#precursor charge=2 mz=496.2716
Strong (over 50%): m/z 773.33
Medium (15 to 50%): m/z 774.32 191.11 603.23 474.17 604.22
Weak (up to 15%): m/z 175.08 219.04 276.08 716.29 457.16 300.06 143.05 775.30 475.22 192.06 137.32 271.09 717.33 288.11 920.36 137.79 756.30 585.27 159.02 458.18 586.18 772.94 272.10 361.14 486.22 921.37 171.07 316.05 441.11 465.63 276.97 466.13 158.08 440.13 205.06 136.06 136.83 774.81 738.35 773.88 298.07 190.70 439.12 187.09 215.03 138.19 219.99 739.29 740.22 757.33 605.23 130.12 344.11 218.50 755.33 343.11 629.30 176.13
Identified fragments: 158.08 y1-NH3, 159.02 imm(W), 175.08 y1, 191.11 a2, 219.04 b2, 271.09 y2-NH3, 276.08 b3, 288.11 y2, 361.14 a4, 457.16 y3-NH3, 474.17 y3, 475.22 y3 isotope, 585.27 y4-H2O, 603.23 y4, 604.22 y4 isotope, 716.29 y5, 717.33 y5 isotope, 756.30 y6-NH3, 757.33 y6-NH3 isotope, 773.33 y6, 920.36 y7, 921.37 y7 isotope
Candidate: AFGIEWLR
Estimated probability: 0.99
Mods: none | Formula: C48H70N12O11 | Monoisotopic mass: 990.5287 Da | Mass error: -0.1 ppm | Intensity explained: 68% | Source protein: Protein splicing site (Tery_0425, Q119D9) | Residues: 1320-1327 | Neutral mass: 990.529 Da | Order taken from the database: none

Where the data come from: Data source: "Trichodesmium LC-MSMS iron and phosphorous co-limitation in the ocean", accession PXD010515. The sample analysed here came from Trichodesmium erythraeum IMS101. For digestion, trypsin was used. The mass spectrometer used for acquisition was Orbitrap Fusion. MS2 resolution: low (0.5 m/z tolerance).